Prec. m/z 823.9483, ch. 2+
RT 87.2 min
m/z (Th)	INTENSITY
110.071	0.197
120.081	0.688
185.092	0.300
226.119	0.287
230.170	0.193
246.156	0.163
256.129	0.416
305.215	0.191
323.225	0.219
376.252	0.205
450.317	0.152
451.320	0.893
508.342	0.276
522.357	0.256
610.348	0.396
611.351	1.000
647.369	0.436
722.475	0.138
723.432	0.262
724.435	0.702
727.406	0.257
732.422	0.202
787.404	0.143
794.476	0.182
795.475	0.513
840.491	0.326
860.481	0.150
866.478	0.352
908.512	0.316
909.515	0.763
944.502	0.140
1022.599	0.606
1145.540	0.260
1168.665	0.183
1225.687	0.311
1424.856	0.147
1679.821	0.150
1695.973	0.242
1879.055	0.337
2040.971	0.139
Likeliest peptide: TTAFGFLNALC[+57.0215]K[+304.2071], 0.99
Mods: carbamidomethylation on C11 and a TMTpro tag on K12 | Chemical formula: C69[13C]7H120N16[15N]2O20S | Share of listed intensity explained: 46% | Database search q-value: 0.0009 | Taxon: Rattus norvegicus | Precursor neutral mass: 1645.882 Da
Fragment assignments: imm(F) = 120.08; b2-H2O = 185.09; b3-H2O = 256.13; whole tag = 305.22; y1 = 451.32; y2 = 611.35; y3 = 724.44; y4 = 795.48; y5 = 909.52; y6 = 1022.60

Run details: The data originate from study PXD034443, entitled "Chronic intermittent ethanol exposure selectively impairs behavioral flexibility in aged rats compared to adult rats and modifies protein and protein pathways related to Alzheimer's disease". In terms of species, the sample is from Rattus norvegicus. The sample: material: hippocampus; time: young adult (8 weeks old at start); tmt mix: ethanol gavage and water gavage rats; fraction: 16. Proteins were cut into peptides with trypsin. Recorded on Q Exactive HF.